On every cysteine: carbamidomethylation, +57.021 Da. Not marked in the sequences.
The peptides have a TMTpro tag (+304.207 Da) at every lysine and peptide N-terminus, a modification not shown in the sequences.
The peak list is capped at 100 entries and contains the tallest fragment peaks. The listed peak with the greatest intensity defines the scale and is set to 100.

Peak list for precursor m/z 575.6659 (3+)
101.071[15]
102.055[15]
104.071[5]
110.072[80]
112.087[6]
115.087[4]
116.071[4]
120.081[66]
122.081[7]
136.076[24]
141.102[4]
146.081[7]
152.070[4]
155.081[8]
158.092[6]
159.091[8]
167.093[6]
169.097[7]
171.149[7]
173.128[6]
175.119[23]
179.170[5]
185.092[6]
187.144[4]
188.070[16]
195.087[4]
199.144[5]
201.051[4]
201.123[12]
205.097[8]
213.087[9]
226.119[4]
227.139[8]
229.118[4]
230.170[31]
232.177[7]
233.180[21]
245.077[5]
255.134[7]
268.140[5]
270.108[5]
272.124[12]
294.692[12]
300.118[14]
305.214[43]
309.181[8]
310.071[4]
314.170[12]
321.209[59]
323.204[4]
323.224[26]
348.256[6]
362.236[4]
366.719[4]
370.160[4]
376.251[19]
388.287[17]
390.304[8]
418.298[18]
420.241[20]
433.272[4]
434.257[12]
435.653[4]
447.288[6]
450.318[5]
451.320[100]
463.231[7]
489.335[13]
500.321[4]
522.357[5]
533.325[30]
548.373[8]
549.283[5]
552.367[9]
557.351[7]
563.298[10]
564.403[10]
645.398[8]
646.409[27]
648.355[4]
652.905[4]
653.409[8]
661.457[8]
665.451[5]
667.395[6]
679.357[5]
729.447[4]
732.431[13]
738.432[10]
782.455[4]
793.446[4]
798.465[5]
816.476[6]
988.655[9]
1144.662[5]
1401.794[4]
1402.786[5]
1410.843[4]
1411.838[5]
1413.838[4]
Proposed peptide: IDLM[Oxidation]SISGHK
Reliability: 99%
Chemical formula: C63[13C]14H131N15[15N]4O22S | Mass error: -1.7 ppm | Bond coverage: 8 of 9 | Source protein: Cysteine desulfurase (NFS1, Q9Y697) | Location: 249-258 | Protein's organism: Homo sapiens | Precursor neutral mass: 1723.976 Da
Assignments: {"110.072": "immonium H", "294.692": "y2^2", "305.214": "tag ion", "323.204": "y3^2", "366.719": "y4^2", "390.304": "a1", "418.298": "b1", "451.320": "y1", "533.325": "b2", "645.398": "y3", "646.409": "b3", "729.447": "b4-CH4SO", "732.431": "y4", "793.446": "b4", "816.476": "b5-CH4SO"}

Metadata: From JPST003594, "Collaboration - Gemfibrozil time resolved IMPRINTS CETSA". Taxon: Homo sapiens. Sample conditions: strain: PC3; fraction: 18. Protease for the digest: trypsin. Instrument: Q Exactive; fragmentation: HCD.